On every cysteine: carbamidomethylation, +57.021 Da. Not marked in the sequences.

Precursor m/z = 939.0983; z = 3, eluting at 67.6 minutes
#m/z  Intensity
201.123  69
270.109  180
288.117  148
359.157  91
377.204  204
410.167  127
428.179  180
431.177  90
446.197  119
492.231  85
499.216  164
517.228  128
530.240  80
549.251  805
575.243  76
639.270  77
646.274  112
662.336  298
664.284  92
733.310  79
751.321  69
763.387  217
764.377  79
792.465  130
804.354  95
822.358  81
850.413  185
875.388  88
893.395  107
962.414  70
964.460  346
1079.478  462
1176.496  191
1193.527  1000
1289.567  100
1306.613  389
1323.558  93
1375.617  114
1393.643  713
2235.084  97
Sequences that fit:
1. ASEASAFSAASLDDVSLNDNSTIGDTEK: 0.99
Modified residues: none; Molecular formula: C115H183N31O51; Calculated monoisotopic mass: 2814.2679 Da; Intensity explained: 90%; Protein: GTPase-activating protein GYP5 (SMACR_06265, A0A8S8ZK03); Residues: 160-187; Measured neutral mass: 2814.273 Da; Stretches of unproven order: A1-E3, S5-A6, S11-D14, T26-K28
Matched peaks: internal SL 201.123, b3-H2O 270.109, b3 288.117, b4 359.157, y3 377.204, b5-H2O 428.179, internal SLDD 431.177, y4 492.231, b6-H2O 499.216, b6 517.228, y5 549.251, b7-H2O 646.274, y6 662.336, b7 664.284, b8-H2O 733.310, b8 751.321, y7 763.387, b9-H2O 804.354, b9 822.358, y8 850.413, b10-H2O 875.388, b10 893.395, b11-H2O 962.414, y9 964.460, y10 1079.478, y11-NH3 1176.496, y11 1193.527, y12-NH3 1289.567, y12 1306.613, b14 1323.558, y13-H2O 1375.617, y13 1393.643

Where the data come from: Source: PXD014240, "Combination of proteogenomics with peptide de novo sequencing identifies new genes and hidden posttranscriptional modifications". The sample is from Sordaria macrospora. Conditions of this sample: strain: R19027 (wild type); genotype: wild type; genome: PRJNA391581; material: mycelium; time: 7 days; medium: BMM liquid medium; method: trypsin digestion, pH 8. Digest: trypsin.